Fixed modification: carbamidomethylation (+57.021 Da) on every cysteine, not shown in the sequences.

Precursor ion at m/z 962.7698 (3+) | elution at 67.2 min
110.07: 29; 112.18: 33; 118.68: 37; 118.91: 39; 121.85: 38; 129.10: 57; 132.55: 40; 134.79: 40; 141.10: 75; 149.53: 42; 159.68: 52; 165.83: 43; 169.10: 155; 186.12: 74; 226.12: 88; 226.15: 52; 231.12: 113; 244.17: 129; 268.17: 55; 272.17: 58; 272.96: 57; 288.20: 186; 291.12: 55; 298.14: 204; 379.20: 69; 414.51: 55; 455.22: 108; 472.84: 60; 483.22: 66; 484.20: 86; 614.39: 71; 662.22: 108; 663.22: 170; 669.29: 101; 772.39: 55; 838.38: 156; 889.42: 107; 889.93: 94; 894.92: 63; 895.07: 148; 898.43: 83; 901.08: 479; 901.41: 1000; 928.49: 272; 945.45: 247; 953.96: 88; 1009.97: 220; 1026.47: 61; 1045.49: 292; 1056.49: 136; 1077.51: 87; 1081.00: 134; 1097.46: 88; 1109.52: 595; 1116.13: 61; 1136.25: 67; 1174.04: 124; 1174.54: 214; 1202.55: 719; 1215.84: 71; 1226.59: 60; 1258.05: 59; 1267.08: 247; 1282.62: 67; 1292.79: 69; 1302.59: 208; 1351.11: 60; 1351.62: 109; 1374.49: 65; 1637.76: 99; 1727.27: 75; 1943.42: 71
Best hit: GGAPAEGEGAAETLPEASRAVENGCCTPK, 0.90
Mods: only the fixed ones
Molecular formula: C116H188N36O46S2
Precursor error: -1.5 ppm
Explained intensity: 61%
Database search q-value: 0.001
Protein: DNA (cytosine-5)-methyltransferase 3A (DNMT3A, Q9Y6K1)
Location: 112-140
Residues the ladder does not order: G1-A3, P15-T27, P28-K29
Peaks accounted for:
y1-H2O	129.10
internal GAP	226.12
y2-H2O	226.15
y2	244.17
internal PAE	298.14
a6	455.22
b6	483.22
internal PAEGE	484.20
b8	669.29
y15++	838.38
y16++	894.92
y26+++	901.08
y26+++ isotope	901.41
y17++	945.45
y18++	1009.97
y19++	1045.49
y20++	1081.00
y21++	1109.52
y22++	1174.04
y22++ isotope	1174.54
y23++	1202.55
y24++	1267.08
y25++	1302.59
y26++	1351.11
y26++ isotope	1351.62

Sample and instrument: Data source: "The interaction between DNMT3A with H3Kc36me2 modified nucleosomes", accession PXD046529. Material from Homo sapiens was analysed. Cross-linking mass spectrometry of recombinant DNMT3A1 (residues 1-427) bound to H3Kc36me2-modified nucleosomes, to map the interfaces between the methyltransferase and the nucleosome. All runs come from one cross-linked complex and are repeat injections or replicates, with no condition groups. Cleavage enzyme: trypsin. Instrument of acquisition: Orbitrap Fusion Lumos.